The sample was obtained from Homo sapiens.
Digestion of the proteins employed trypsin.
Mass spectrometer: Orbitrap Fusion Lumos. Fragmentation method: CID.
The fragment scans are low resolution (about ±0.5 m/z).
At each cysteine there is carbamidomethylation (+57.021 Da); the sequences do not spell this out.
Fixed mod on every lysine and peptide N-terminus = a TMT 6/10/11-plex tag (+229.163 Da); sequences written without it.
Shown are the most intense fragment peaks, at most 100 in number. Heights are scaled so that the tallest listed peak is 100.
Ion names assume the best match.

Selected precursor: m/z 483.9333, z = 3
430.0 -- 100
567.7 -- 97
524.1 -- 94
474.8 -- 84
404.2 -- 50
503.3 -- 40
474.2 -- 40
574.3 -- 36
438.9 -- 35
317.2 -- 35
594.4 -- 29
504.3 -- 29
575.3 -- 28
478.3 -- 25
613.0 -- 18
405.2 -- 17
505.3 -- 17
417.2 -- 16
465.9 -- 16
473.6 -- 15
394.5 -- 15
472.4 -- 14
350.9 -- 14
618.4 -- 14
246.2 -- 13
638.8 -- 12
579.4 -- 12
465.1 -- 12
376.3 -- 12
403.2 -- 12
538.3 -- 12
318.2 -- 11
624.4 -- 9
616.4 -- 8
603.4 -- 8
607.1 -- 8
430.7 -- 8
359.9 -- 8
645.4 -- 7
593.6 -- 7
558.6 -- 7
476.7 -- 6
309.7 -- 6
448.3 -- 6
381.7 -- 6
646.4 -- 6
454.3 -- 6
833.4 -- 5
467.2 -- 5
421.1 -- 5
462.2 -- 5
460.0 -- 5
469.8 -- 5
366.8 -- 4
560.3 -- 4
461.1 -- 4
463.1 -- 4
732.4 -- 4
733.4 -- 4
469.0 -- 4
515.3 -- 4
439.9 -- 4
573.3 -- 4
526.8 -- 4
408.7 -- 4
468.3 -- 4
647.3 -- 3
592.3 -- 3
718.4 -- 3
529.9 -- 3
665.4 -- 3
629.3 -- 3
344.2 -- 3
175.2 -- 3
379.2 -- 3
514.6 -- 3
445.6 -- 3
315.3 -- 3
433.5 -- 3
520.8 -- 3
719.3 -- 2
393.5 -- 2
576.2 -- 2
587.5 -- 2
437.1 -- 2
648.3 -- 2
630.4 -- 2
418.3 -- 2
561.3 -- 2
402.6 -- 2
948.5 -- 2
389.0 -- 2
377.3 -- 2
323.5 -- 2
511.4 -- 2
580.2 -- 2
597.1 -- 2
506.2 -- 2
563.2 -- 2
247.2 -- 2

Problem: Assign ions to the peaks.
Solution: y1 = 175.2, y2 = 246.2, y3 = 317.2, b7^2+ = 403.2, y4 = 404.2, y4 isotope = 405.2, b8-H2O^2+ = 430.0, b8^2+ = 438.9, y11-H2O^2+ = 472.4, b9^2+ = 474.2, p-H2O^3+ = 478.3, y5 = 503.3, b10^2+ = 524.1, b4 = 560.3, b11^2+ = 567.7, y6 = 574.3, b13^2+ = 638.8, y7 = 645.4, b6 = 718.4, y8 = 732.4

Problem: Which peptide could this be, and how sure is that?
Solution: ASTASASAAVSAAR (very high)

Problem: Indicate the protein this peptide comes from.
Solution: Serine/threonine-protein kinase MARK2 (MARK2, Q7KZI7), residues 513 to 526.